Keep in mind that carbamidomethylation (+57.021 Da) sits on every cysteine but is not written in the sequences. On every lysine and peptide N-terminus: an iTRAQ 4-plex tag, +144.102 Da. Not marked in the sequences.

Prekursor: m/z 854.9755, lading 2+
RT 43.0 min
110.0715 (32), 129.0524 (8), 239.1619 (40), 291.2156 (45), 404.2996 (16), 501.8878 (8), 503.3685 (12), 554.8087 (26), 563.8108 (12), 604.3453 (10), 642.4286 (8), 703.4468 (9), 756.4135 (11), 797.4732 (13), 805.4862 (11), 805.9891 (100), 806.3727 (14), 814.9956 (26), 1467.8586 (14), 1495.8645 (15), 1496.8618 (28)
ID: RKS(+79.97)HEAEVLK - almost certain
Bond coverage: 4 of 9 | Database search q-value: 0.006 | Species: Mus musculus
Peak identities:
| m/z | ion |
|---|---|
| 291.22 | y1 |
| 404.30 | y2 |
| 503.37 | y3 |
| 703.45 | y5 |
| 642.43 | b3-98 |
| 554.81 | b7-98^2+ |
| 604.35 | b8-98^2+ |
| 805.99 | prec-98^2+ |
| 110.07 | H immonium |

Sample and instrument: organism=Mus musculus. Conditions of this sample: material: primary astrocytes; extract: singly phosphorylated peptides; fraction: 2. Enzyme used for proteolysis: trypsin. Tandem mass spectra were obtained on Q Exactive.